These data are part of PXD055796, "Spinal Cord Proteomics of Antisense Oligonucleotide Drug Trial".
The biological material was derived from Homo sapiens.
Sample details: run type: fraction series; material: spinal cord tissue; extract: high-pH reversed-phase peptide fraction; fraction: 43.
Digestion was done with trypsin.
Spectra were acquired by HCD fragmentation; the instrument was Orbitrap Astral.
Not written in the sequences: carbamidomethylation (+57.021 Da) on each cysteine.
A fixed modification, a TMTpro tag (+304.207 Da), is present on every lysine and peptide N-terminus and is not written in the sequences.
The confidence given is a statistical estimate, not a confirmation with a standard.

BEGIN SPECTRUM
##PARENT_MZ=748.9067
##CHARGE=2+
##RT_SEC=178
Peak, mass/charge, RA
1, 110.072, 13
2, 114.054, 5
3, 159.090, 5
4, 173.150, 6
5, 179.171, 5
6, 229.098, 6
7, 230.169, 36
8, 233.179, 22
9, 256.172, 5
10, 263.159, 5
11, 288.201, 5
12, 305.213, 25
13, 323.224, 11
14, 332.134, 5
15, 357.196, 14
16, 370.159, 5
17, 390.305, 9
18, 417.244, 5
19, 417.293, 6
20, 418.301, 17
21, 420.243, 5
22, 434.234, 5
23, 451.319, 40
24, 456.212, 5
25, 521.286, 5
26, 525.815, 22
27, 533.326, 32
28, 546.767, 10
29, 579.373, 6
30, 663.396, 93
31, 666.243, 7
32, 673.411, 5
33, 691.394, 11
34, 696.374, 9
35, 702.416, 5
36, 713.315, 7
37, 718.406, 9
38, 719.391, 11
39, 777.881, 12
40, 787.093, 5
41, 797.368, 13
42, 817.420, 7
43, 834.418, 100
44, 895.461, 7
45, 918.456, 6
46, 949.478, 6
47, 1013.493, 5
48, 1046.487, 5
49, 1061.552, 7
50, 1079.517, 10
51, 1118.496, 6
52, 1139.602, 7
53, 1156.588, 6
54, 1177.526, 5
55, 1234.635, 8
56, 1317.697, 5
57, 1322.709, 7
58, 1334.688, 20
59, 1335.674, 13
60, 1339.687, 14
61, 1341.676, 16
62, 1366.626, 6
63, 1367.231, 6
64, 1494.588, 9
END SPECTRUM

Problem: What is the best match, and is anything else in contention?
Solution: {"IDGEDPDK": "strong, 90%"}

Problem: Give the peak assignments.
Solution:
y1	451.319
y3	663.396
y7	1079.517
b1	418.301
b2	533.326
b4	719.391
b5	834.418
b7	1046.487
a1	390.305
a4	691.394
tag ion	305.213

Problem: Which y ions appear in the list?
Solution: y1, y3 and y7.

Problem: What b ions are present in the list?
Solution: b1, b2, b4, b5 and b7.